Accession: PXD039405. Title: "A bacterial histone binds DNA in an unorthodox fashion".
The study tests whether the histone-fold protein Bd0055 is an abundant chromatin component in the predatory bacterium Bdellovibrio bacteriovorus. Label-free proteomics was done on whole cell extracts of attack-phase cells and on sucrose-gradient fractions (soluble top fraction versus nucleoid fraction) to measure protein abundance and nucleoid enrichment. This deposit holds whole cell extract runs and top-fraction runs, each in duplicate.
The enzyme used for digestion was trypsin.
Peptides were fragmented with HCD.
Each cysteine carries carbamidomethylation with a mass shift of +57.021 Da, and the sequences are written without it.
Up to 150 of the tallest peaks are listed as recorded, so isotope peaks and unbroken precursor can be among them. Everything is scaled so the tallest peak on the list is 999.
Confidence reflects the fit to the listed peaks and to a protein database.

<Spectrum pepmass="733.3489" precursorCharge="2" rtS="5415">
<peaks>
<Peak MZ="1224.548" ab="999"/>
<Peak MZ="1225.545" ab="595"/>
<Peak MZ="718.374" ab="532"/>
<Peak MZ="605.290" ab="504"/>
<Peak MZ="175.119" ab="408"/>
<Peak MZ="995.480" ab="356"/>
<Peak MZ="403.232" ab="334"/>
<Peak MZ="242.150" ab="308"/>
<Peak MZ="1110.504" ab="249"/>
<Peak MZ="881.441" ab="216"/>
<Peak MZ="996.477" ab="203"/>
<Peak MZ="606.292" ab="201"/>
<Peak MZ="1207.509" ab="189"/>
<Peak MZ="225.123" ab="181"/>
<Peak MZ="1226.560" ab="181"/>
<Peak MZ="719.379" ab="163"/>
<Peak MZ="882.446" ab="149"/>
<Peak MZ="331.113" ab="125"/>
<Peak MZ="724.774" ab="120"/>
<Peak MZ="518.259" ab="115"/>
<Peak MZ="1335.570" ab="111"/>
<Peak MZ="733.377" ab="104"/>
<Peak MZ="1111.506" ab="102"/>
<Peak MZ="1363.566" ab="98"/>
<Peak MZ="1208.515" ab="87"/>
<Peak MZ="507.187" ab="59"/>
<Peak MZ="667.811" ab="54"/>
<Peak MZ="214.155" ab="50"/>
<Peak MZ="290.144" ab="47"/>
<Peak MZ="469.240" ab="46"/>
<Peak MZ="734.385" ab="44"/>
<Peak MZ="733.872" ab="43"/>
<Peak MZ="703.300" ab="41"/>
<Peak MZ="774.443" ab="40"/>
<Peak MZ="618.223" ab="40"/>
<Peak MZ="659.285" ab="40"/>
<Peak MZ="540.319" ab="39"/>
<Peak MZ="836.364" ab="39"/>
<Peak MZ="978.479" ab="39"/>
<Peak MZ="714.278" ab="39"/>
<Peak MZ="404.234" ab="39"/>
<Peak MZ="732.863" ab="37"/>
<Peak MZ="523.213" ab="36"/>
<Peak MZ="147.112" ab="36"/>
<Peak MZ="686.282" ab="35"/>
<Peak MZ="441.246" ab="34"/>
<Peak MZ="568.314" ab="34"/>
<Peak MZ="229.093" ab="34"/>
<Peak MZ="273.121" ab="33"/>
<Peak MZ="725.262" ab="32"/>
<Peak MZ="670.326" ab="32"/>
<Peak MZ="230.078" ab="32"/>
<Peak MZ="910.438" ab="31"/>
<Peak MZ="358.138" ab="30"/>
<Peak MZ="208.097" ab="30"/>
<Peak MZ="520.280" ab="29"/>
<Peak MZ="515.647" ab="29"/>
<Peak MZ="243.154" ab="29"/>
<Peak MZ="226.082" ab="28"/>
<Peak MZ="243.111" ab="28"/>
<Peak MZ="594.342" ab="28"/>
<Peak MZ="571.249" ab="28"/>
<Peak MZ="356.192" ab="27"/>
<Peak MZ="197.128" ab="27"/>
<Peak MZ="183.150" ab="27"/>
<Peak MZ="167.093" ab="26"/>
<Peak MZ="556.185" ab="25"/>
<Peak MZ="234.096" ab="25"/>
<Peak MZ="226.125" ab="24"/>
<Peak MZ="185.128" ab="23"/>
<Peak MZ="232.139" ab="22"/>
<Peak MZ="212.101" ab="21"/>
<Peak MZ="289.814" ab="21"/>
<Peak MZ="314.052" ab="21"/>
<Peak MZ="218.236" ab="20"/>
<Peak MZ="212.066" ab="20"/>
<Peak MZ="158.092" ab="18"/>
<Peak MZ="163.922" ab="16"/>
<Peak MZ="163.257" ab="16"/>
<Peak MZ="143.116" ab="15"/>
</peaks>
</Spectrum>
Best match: LQNDNYISDLDR
Chance of being right: 99%
PTMs: none | Precursor mass error: -0.8 ppm | Explained intensity: 77% | Bond coverage: 10 of 11 | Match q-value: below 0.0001 | Organism: Bdellovibrio bacteriovorus | Observed mass: 1464.683 Da | Order taken from the database: L1-Q2
Assigned peaks: y1 = 175.119, y2 = 290.144, y3 = 403.232, y4 = 518.259, y5 = 605.290, y6 = 718.374, y7 = 881.441, y8 = 995.480, y9 = 1110.504, y10 = 1224.548, b2 = 242.150, b3 = 356.192, y1-NH3 = 158.092, y2-NH3 = 273.121, y10-NH3 = 1207.509, y11-NH3 = 1335.570, y11-H2O++ = 667.811, b2-NH3 = 225.123, a2 = 214.155, ND internal = 230.078, QN internal = 243.111, QND internal = 358.138, NDNY internal = 507.187, b2-NH3 13C = 226.125, b2 13C = 243.154, y3 13C = 404.234, y5 13C = 606.292, y6 13C = 719.379, y7 13C = 882.446, y8 13C = 996.477, y9 13C = 1111.506, y10-NH3 13C = 1208.515, y10 13C = 1225.545